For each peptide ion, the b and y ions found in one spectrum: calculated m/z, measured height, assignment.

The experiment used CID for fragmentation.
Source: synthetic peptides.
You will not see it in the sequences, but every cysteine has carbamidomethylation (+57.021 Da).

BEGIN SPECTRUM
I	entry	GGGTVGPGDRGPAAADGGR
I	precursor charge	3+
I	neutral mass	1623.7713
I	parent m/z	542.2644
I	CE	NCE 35
273.119 / 2 <b4>
289.162 / 3 <y3>
309.154 / 2 <y7++>
357.680 / 1 <y8++>
372.188 / 8 <b5>
429.209 / 3 <b6>
464.241 / 2 <y10++>
475.226 / 2 <y5>
521.755 / 2 <y11++>
575.784 / 2 <b14++>
598.792 / 26 <y13++>
627.303 / 100 <y14++>
668.816 / 1 <b16++>
676.837 / 23 <y15++>
END SPECTRUM

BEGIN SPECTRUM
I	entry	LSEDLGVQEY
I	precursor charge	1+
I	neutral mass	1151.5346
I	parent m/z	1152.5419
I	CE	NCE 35
439.182 / 11 <y3>
445.193 / 4 <b4>
538.251 / 7 <y4>
558.277 / 5 <b5>
595.272 / 11 <y5>
615.298 / 5 <b6>
708.356 / 21 <y6>
714.367 / 62 <b7>
823.383 / 13 <y7>
842.425 / 53 <b8>
952.426 / 10 <y8>
971.468 / 100 <b9>
1039.458 / 2 <y9>
END SPECTRUM

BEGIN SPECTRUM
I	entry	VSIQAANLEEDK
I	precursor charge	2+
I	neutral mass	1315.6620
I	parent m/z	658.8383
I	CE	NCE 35
262.140 / 8 <y2>
300.192 / 3 <b3>
374.180 / 2 <y6++>
391.182 / 15 <y3>
428.250 / 11 <b4>
499.287 / 13 <b5>
509.246 / 7 <y9++>
520.225 / 25 <y4>
565.788 / 77 <y10++>
570.325 / 9 <b6>
609.304 / 7 <y11++>
633.309 / 15 <y5>
684.367 / 4 <b7>
747.352 / 41 <y6>
797.452 / 10 <b8>
818.389 / 78 <y7>
889.426 / 100 <y8>
926.494 / 9 <b9>
1017.485 / 53 <y9>
1055.537 / 6 <b10>
1130.569 / 9 <y10>
1170.564 / 5 <b11>
1217.601 / 5 <y11>
END SPECTRUM

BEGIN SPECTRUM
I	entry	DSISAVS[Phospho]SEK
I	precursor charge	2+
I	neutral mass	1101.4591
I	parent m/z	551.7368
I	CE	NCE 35
203.066 / 5 <b2>
276.155 / 2 <y2>
316.150 / 14 <b3>
350.649 / 2 <y6++>
363.187 / 7 <y3>
394.165 / 2 <y7++>
403.182 / 14 <b4>
450.707 / 35 <y8++>
474.219 / 10 <b5>
494.223 / 27 <y9++>
530.186 / 56 <y4>
573.288 / 13 <b6>
629.254 / 32 <y5>
700.291 / 27 <y6>
740.286 / 3 <b7>
787.323 / 100 <y7>
827.318 / 2 <b8>
900.407 / 10 <y8>
956.361 / 5 <b9>
END SPECTRUM

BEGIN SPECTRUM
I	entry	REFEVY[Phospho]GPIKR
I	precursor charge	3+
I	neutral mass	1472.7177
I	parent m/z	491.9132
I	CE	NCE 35
175.119 / 16 <y1>
217.113 / 2 <b3++>
257.179 / 24 <y4++>
281.635 / 3 <b4++>
286.151 / 62 <b2>
303.214 / 30 <y2>
331.169 / 1 <b5++>
407.205 / 63 <y6++>
416.298 / 19 <y3>
433.219 / 19 <b3>
452.684 / 8 <b6++>
456.739 / 81 <y7++>
481.194 / 6 <b7++>
513.351 / 40 <y4>
521.260 / 1 <y8++>
562.262 / 100 <b4>
570.372 / 69 <y5>
586.263 / 1 <b9++>
594.794 / 9 <y9++>
650.310 / 7 <b10++>
659.316 / 16 <y10++>
661.330 / 82 <b5>
813.402 / 49 <y6>
904.360 / 19 <b6>
912.470 / 4 <y7>
961.382 / 20 <b7>
1171.518 / 6 <b9>
END SPECTRUM

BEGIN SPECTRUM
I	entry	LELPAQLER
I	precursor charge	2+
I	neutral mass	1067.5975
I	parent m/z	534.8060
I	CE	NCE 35
243.134 / 47 <b2>
304.162 / 2 <y2>
356.218 / 34 <b3>
357.201 / 12 <y6++>
413.743 / 50 <y7++>
417.246 / 3 <y3>
478.264 / 1 <y8++>
524.308 / 1 <b5>
545.304 / 1 <y4>
616.341 / 2 <y5>
652.366 / 2 <b6>
713.394 / 100 <y6>
765.451 / 2 <b7>
826.478 / 34 <y7>
894.493 / 2 <b8>
END SPECTRUM

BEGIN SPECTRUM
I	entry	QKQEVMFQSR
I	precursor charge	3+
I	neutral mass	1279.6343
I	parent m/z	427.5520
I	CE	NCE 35
175.119 / 1 <y1>
195.608 / 1 <y3++>
257.161 / 1 <b2>
262.151 / 15 <y2>
269.143 / 28 <y4++>
307.169 / 30 <b5++>
334.663 / 35 <y5++>
372.689 / 21 <b6++>
384.197 / 4 <y6++>
385.219 / 2 <b3>
390.210 / 43 <y3>
446.223 / 10 <b7++>
510.253 / 5 <b8++>
512.748 / 2 <y8++>
514.262 / 5 <b4>
537.278 / 100 <y4>
576.795 / 3 <y9++>
613.330 / 10 <b5>
668.318 / 54 <y5>
744.371 / 5 <b6>
767.387 / 1 <y6>
END SPECTRUM

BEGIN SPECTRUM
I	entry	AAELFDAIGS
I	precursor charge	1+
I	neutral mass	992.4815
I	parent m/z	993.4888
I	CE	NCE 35
532.277 / 28 <b5>
609.288 / 1 <y6>
647.304 / 5 <b6>
718.341 / 30 <b7>
831.425 / 100 <b8>
851.415 / 2 <y8>
888.446 / 50 <b9>
END SPECTRUM